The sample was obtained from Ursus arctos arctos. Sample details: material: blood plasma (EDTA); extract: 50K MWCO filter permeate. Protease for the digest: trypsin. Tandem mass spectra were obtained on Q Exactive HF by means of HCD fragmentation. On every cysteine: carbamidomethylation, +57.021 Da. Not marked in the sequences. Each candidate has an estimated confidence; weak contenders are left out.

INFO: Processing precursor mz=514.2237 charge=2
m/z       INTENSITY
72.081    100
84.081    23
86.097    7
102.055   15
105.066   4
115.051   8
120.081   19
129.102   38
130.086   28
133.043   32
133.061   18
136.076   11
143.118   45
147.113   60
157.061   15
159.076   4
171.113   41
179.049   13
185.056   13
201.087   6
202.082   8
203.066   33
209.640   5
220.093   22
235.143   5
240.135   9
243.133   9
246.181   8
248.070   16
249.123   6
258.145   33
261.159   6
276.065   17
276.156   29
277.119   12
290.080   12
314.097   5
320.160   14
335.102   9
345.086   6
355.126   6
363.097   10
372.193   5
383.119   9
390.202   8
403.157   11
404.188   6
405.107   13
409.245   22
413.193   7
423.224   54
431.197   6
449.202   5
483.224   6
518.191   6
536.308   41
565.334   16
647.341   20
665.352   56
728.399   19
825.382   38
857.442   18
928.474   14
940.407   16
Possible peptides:
#1 SN[Deamidated]CELFEK | very high, 99%
PTMs: deamidation on N2 | Chemical formula: C43H66N10O17S | Calculated mass: 1026.4328 Da | Error: +0.0 ppm | Bond coverage: 7 of 7 | Order not fixed by the main ion series: none
Marked peaks: 84.081 is imm K-17, 86.097 is imm L/I, 102.055 is imm E, 120.081 is imm F, 129.102 is y1-18, 130.086 is y1-17, 133.043 is imm C(cam), 147.113 is y1, 185.056 is b2-18, 203.066 is b2, 243.133 is int. EL, 248.070 is int. N[Deamidated]C-28, 249.123 is int. FE-28, 258.145 is y2-18, 261.159 is int. LF, 276.065 is int. N[Deamidated]C, 276.156 is y2, 277.119 is int. FE, 290.080 is int. CE, 335.102 is a3, 345.086 is b3-18, 363.097 is b3, 372.193 is int. ELF-18, 390.202 is int. ELF, 404.188 is y6-18^2, 405.107 is int. N[Deamidated]CE, 413.193 is y6^2, 423.224 is y3, 518.191 is int. N[Deamidated]CEL, 536.308 is y4, 647.341 is y5-18, 665.352 is y5, 825.382 is y6, 940.407 is y7